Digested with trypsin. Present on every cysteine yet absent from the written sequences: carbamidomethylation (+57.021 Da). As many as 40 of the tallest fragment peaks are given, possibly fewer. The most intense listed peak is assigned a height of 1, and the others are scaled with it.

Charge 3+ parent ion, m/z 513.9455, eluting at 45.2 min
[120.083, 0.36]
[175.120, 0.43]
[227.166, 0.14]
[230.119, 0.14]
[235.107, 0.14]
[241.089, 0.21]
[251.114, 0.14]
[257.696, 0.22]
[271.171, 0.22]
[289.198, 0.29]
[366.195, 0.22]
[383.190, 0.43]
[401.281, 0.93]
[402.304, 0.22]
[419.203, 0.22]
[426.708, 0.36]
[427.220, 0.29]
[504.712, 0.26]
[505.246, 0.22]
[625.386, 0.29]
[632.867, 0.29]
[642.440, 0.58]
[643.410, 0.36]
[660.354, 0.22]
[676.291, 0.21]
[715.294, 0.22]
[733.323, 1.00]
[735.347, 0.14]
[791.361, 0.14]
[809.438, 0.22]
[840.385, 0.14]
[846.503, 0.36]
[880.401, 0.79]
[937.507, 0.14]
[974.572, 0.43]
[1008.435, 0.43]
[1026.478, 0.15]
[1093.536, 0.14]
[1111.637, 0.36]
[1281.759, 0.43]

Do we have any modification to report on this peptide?
Negative.

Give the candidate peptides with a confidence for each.
EEGIHQGFQLLLR - high

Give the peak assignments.
imm(F) at 120.083; y1 at 175.120; b2-H2O at 241.089; y4²⁺ at 257.696; y2-NH3 at 271.171; y3 at 401.281; b9-H2O²⁺ at 504.712; b9-NH3²⁺ at 505.246; y5-NH3 at 625.386; y11-NH3²⁺ at 632.867; y5 at 642.440; b6-H2O at 676.291; b7-H2O at 733.323; y7 at 846.503; b8-H2O at 880.401; y8 at 974.572; b9-H2O at 1008.435; b9 at 1026.478; y9 at 1111.637; y11 at 1281.759